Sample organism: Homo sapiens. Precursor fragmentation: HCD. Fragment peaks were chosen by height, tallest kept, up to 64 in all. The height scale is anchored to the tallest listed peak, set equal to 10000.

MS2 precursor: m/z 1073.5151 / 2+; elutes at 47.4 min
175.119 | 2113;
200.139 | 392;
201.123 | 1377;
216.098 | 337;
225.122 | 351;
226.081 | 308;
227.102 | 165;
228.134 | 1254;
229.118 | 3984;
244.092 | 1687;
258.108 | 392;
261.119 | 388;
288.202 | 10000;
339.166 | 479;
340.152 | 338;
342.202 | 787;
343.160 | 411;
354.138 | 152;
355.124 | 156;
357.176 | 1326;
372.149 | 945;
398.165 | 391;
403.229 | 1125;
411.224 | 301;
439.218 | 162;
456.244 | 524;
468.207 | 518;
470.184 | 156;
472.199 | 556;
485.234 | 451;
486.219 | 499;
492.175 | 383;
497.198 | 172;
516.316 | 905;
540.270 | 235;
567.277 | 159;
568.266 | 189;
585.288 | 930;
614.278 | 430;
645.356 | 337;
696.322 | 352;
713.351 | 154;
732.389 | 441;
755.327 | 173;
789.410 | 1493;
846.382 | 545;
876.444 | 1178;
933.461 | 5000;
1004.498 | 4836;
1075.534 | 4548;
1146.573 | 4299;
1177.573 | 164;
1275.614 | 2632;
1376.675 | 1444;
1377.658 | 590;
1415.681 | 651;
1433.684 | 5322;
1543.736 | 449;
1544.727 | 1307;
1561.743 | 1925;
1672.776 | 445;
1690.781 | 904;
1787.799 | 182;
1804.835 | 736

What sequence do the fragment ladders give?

The uncharged mass of the precursor at m/z 1073.5151 (2+) is 2145.016 Da.

y series, C-terminal end first, starting from the mass of water plus a proton (19.018):
y1 175.119: +156.101 = R
y2 288.202: +113.083 = L/I
y3 403.229: +115.027 = D
y4 516.316: +113.087 = L/I
y5 645.356: +129.040 = E
y6 732.389: +87.033 = S
y7 789.410: +57.021 = G
y8 876.444: +87.034 = S
y9 933.461: +57.017 = G
y10 1004.498: +71.037 = A
y11 1075.534: +71.036 = A
y12 1146.573: +71.039 = A
y13 1275.614: +129.041 = E
y14 1376.675: +101.061 = T
y15 1433.684: +57.009 = G
y16 1561.743: +128.059 = Q
y17 1690.781: +129.038 = E
y18 1804.835: +114.054 = N
Step from the final y ion to the whole peptide (MH+): 341.19 = an unread stretch

b-ion ladder, read starting at the N-terminus, from a single proton (1.007):
b2 229.118: +228.111 = maybe D + L/I, or E + V, or M + P; order not shown
b3 342.202: +113.084 = L/I
b4 456.244: +114.042 = N
b5 585.288: +129.044 = E
b6 713.351: +128.063 = Q

Partial sequence: [gap 228.111]LNEQGTEAAAGSGSELDLR. I and L are not distinguished.

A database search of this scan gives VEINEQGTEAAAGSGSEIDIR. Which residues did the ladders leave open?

228.111 Da is VE, whose residues add up to 228.111.
Whole peptide: calculated 2145.019 Da, measured 2145.016.

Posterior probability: 99%
Peak labels: [(288.202, "y2"), (1433.684, "y15"), (933.461, "y9"), (1004.498, "y10"), (1075.534, "y11"), (1146.573, "y12"), (229.118, "b2"), (1275.614, "y13"), (175.119, "y1"), (1561.743, "y16"), (244.092, "internal NE"), (789.410, "y7"), (1376.675, "y14"), (201.123, "a2"), (357.176, "internal EIN"), (1544.727, "y16-NH3"), (228.134, "internal IN"), (876.444, "y8"), (403.229, "y3"), (372.149, "internal NEQ"), (585.288, "b5"), (516.316, "y4"), (1690.781, "y17"), (342.202, "b3"), (1804.835, "y18"), (1415.681, "y15-H2O"), (456.244, "b4"), (486.219, "internal EINE"), (339.166, "internal EIN-H2O"), (485.234, "internal INEQ"), (1543.736, "y16-H2O"), (1672.776, "y17-H2O"), (732.389, "y6"), (343.160, "internal EAAA"), (200.139, "internal IN-CO"), (258.108, "internal EQ"), (696.322, "b6-NH3"), (216.098, "internal AGS"), (645.356, "y5"), (226.081, "internal NE-H2O"), (568.266, "b5-NH3"), (1787.799, "y18-NH3"), (439.218, "b4-NH3"), (567.277, "b5-H2O"), (713.351, "b6"), (354.138, "internal NEQ-H2O")]